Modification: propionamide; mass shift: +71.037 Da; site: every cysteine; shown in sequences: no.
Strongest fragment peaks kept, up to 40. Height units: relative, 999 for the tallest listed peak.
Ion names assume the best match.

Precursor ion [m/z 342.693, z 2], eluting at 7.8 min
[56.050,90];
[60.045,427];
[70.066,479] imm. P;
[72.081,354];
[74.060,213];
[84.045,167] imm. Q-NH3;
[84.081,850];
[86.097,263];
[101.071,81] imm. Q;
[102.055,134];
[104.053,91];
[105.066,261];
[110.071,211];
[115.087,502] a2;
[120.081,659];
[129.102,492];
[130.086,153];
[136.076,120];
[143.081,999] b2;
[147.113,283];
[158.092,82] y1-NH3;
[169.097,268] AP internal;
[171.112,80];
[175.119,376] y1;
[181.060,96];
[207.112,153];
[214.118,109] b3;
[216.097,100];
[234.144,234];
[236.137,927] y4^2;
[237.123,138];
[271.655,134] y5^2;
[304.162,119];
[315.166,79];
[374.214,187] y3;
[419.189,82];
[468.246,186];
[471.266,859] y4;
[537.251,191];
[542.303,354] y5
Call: AAAPQAR, confident, 98%
Chemical formula: C28H49N11O9 | Calculated monoisotopic mass: 683.3715 Da | Share of listed intensity explained: 48% | Order not fixed by the main ion series: Q5-A6

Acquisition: Sample source (organism): Bos taurus. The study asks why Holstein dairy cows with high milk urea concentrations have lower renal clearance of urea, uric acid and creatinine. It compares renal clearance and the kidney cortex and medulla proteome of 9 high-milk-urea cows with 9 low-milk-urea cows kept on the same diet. Sample details: strain: German Holstein; material: kidney cortex and medulla; medium: total mixed ration, 15% crude protein. Enzyme used for proteolysis: trypsin. The instrument in this experiment was Q Exactive HF.